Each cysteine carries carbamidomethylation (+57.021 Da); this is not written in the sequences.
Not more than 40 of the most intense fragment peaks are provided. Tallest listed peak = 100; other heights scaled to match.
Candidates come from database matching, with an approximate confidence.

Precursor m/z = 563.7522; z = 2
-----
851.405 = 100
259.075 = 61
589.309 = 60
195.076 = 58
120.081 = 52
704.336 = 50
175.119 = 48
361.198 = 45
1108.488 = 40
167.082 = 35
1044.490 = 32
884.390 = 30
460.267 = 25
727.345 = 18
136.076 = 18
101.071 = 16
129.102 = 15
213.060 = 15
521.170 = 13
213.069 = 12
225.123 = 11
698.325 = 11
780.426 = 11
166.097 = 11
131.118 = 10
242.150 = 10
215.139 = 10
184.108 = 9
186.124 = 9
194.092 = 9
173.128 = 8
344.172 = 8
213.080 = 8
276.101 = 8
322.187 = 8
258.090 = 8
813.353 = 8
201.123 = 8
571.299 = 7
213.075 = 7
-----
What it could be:
- QM(+15.99)FDEVWR | 99%
Chemical formula: C50H71N13O15S | Theoretical neutral mass: 1125.4913 Da | Error: -1.3 ppm | Share of listed intensity explained: 54% | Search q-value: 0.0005 | Precursor neutral mass: 1125.490 Da
Fragment matches:
-----
851.405 = 100 (y6)
259.075 = 61 (b2-NH3)
589.309 = 60 (y4)
195.076 = 58 (?)
120.081 = 52 (immonium F)
704.336 = 50 (y5)
175.119 = 48 (y1)
361.198 = 45 (y2)
1108.488 = 40 (?)
167.082 = 35 (?)
1044.490 = 32 (?)
884.390 = 30 (?)
460.267 = 25 (y3)
727.345 = 18 (?)
136.076 = 18 (?)
101.071 = 16 (a1)
129.102 = 15 (?)
213.060 = 15 (?)
521.170 = 13 (b4-NH3)
213.069 = 12 (?)
225.123 = 11 (?)
698.325 = 11 (?)
780.426 = 11 (?)
166.097 = 11 (?)
131.118 = 10 (?)
242.150 = 10 (?)
215.139 = 10 (?)
184.108 = 9 (?)
186.124 = 9 (?)
194.092 = 9 (?)
173.128 = 8 (?)
344.172 = 8 (y2-NH3)
213.080 = 8 (?)
276.101 = 8 (b2)
322.187 = 8 (?)
258.090 = 8 (b2-H2O)
813.353 = 8 (?)
201.123 = 8 (?)
571.299 = 7 (y4-H2O)
213.075 = 7 (?)
-----

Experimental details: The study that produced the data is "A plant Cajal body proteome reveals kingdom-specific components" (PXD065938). Source organism: Nicotiana benthamiana. Recorded for this sample: material: leaf; extract: streptavidin-enriched biotinylated proteins; treatment: biotin labelling; method: Q Exactive HF, top7; pooled peak list. The peptides result from digestion with trypsin. Fragments with a clear isotope pattern were recalculated as singly charged ions.